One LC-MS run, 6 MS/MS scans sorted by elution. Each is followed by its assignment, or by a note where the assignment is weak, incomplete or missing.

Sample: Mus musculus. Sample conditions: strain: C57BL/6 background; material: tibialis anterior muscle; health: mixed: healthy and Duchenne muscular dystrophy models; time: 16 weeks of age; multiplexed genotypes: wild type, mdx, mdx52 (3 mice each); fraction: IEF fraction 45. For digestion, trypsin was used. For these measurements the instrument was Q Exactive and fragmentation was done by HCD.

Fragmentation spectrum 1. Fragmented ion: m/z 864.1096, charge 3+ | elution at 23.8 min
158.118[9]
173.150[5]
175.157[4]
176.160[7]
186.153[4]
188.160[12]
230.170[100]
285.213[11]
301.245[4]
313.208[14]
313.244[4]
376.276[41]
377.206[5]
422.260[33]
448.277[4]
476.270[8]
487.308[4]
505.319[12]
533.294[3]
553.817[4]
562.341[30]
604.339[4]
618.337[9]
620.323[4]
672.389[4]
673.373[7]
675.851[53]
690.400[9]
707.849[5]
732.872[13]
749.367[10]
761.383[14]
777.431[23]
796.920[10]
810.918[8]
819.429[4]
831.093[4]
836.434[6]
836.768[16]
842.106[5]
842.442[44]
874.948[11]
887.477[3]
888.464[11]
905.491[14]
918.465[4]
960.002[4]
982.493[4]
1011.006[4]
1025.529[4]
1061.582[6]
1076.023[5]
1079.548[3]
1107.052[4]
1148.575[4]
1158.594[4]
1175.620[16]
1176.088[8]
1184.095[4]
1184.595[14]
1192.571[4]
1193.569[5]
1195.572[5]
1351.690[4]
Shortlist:
  [+229.1629]-M[+15.9949]YGSEK[+229.1629]EDNGVQSQGEK[+229.1629] picked at isotope +1	near certain, 99%
Annotated peaks: 230.170 -> cleaved tag; 376.276 -> y1; 377.206 -> b1; 476.270 -> b2-CH4SO; 487.308 -> y2-H2O; 505.319 -> y2; 533.294 -> b3-CH4SO; 562.341 -> y3; 620.323 -> b4-CH4SO; 672.389 -> y4-H2O; 673.373 -> y4-NH3; 690.400 -> y4; 707.849 -> b8++; 749.367 -> b5-CH4SO; 777.431 -> y5; 842.442 -> precursor-CH4SO+++; 887.477 -> y6-H2O; 888.464 -> y6-NH3; 905.491 -> y6; 1025.529 -> y15++; 1061.582 -> y8; 1107.052 -> y16++; 1158.594 -> y9-NH3; 1175.620 -> y9

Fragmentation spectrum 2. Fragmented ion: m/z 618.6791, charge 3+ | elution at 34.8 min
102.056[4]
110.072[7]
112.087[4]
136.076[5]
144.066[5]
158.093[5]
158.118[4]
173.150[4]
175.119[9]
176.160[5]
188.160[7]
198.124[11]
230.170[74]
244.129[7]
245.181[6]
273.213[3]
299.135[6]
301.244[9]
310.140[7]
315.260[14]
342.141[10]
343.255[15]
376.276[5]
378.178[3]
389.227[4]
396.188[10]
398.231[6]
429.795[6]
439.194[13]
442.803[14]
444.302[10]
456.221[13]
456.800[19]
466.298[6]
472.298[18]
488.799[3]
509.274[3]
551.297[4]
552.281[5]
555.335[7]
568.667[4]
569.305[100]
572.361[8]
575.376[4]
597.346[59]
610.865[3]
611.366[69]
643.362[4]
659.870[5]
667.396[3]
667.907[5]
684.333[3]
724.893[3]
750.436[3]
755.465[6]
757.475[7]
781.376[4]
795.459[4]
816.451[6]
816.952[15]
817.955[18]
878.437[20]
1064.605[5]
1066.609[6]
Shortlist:
  [+229.1629]-LEM[+15.9949]K[+229.1629]PPDIPD[-18.0106]SR	likely, 65%
  [+229.1629]-LEM[+15.9949]K[+229.1629]PPDIPDS[-18.0106]R	long shot, 20%
These differ only in where the modification sits.
Annotated peaks for the leading candidate: 102.056 -> immonium E; 112.087 -> immonium R-NH3; 158.093 -> y1-NH3; 175.119 -> y1; 230.170 -> cleaved tag; 310.140 -> PPD internal; 315.260 -> a1; 342.141 -> y3-NH3; 343.255 -> b1; 439.194 -> y4-NH3; 444.302 -> a2; 456.221 -> y4; 472.298 -> b2; 488.799 -> b4++; 551.297 -> y5-H2O; 552.281 -> y5-NH3; 555.335 -> b3-CH4SO; 569.305 -> y5; 597.346 -> precursor-CH4SO+++; 643.362 -> b7++; 667.396 -> K[+229.1629]PPD internal; 684.333 -> y6; 878.437 -> y8

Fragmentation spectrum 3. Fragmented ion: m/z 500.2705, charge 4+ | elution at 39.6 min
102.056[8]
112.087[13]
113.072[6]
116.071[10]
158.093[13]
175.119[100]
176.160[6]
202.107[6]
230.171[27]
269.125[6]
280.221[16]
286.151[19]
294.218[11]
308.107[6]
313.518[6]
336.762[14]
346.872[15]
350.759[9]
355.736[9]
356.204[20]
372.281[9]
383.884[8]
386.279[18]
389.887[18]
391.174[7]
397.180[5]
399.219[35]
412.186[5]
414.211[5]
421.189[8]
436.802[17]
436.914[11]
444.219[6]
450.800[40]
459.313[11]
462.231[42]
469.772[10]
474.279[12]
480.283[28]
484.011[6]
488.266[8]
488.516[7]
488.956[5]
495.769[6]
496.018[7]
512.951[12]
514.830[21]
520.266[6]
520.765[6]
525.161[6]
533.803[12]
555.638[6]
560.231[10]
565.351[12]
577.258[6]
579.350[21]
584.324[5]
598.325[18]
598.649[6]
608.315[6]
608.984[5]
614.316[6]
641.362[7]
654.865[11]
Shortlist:
  [+229.1629]-K[+229.1629]IAEQELLDASER and a calcium ion in place of two protons (+37.947 Da), position not fixed by the fragments	very likely, 90%
Annotated peaks: 102.056 -> immonium E; 112.087 -> immonium R-NH3; 158.093 -> y1-NH3; 175.119 -> y1; 230.171 -> cleaved tag; 286.151 -> y2-H2O; 294.218 -> b1++; 308.107 -> y5++; 350.759 -> b2++; 386.279 -> b3++; 412.186 -> y7-H2O++; 421.189 -> y7++; 444.219 -> y4-H2O; 450.800 -> b4++; 462.231 -> y4; 495.769 -> precursor-H2O++++; 496.018 -> precursor-NH3++++; 514.830 -> b5++; 579.350 -> b6++

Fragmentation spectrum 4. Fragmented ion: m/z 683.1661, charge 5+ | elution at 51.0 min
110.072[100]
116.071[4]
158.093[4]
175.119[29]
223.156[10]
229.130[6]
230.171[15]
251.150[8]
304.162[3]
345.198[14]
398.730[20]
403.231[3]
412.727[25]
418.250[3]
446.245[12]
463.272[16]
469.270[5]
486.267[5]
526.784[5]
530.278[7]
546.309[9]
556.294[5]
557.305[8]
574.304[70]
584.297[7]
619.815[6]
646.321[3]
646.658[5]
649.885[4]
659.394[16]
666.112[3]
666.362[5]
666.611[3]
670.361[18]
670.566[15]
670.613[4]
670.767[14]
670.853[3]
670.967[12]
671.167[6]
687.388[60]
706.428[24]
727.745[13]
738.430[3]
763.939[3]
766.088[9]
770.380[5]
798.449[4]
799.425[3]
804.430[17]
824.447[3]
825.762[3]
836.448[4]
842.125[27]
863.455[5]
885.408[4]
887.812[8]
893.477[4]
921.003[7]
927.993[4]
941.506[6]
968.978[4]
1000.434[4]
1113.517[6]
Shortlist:
  [+229.1629]-DTQLHLDDALRGQD[+14.0157]DLK[+229.1629]E[+14.0157]QLAM[+15.9949]VER	long shot, 30%
  [+229.1629]-DTQLHLDDALRGQDD[+14.0157]LK[+229.1629]E[+14.0157]QLAM[+15.9949]VER	long shot, 30%
  [+229.1629]-DTQLHLDDALR[+14.0157]GQDDLK[+229.1629]E[+14.0157]QLAM[+15.9949]VER	long shot, 20%
These differ only in where the modification sits.
Annotated peaks for the leading candidate: 110.072 -> immonium H; 158.093 -> y1-NH3; 175.119 -> y1; 223.156 -> LH-CO internal; 230.171 -> cleaved tag; 251.150 -> LH internal; 304.162 -> y2; 345.198 -> b1; 403.231 -> y3; 412.727 -> b5++; 418.250 -> a2; 446.245 -> b2; 469.270 -> b6++; 486.267 -> y4-CH4SO; 526.784 -> b7++; 546.309 -> a3; 556.294 -> b3-H2O; 557.305 -> y5-CH4SO; 574.304 -> b3; 584.297 -> b8++; 619.815 -> b9++; 646.321 -> b15+++; 646.658 -> b15+++ 13C; 659.394 -> a4; 670.361 -> b4-NH3; 687.388 -> b4; 706.428 -> y10-CH4SO++; 738.430 -> y10++; 798.449 -> y7-CH4SO; 824.447 -> b5; 825.762 -> y19+++; 863.455 -> y20+++; 893.477 -> b19+++; 941.506 -> y8-CH4SO; 968.978 -> b15++

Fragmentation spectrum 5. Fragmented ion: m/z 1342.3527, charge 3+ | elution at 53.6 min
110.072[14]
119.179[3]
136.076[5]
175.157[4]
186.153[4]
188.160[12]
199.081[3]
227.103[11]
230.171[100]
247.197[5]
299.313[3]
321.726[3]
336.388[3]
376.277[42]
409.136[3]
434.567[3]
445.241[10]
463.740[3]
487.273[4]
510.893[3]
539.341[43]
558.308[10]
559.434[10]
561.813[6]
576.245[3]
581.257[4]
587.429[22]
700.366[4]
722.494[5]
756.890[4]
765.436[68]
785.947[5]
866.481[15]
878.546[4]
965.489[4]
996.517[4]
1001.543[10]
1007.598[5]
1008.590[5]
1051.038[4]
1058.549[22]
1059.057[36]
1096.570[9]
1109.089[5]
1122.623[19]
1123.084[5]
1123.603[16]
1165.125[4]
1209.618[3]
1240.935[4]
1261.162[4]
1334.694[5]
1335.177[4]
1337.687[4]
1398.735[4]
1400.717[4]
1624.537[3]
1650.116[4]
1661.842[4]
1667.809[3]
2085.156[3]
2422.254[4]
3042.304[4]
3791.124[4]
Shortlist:
  [+229.1629]-K[+229.1629]YQEDFEN[+0.9840]MK[+229.1629]DQIYFMQTETPEYK[+229.1629] picked at isotope +2	toss-up, 45%
  [+229.1629]-K[+229.1629]YQEDFENMK[+229.1629]DQ[+0.9840]IYFMQTETPEYK[+229.1629] picked at isotope +2	toss-up, 40%
Annotated peaks for the leading candidate: 136.076 -> immonium Y; 227.103 -> PE internal; 230.171 -> cleaved tag; 376.277 -> y1; 539.341 -> y2; 559.434 -> a1; 561.813 -> b5++; 587.429 -> b1; 722.494 -> a2; 765.436 -> y4; 866.481 -> y5; 878.546 -> b3; 1001.543 -> b10++; 1007.598 -> b4; 1059.057 -> b11++; 1096.570 -> y7; 1122.623 -> b5; 1123.084 -> b12++; 1261.162 -> b14++; 1334.694 -> b15++; 1337.687 -> y9-H2O; 1398.735 -> b7

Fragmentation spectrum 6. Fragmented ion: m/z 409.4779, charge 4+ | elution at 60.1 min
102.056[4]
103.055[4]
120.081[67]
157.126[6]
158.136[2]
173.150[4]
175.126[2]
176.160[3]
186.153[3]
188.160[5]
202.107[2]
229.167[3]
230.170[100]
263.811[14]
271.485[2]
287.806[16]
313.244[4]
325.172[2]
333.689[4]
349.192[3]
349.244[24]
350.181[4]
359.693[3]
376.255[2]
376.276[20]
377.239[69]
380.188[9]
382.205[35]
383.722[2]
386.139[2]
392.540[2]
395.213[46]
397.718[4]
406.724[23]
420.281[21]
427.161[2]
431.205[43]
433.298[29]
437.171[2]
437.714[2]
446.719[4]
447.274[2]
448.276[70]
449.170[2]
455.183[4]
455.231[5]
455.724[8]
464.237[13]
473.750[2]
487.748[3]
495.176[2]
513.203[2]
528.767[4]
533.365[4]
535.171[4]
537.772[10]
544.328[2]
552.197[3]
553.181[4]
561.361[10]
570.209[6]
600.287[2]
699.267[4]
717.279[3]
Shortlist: unidentified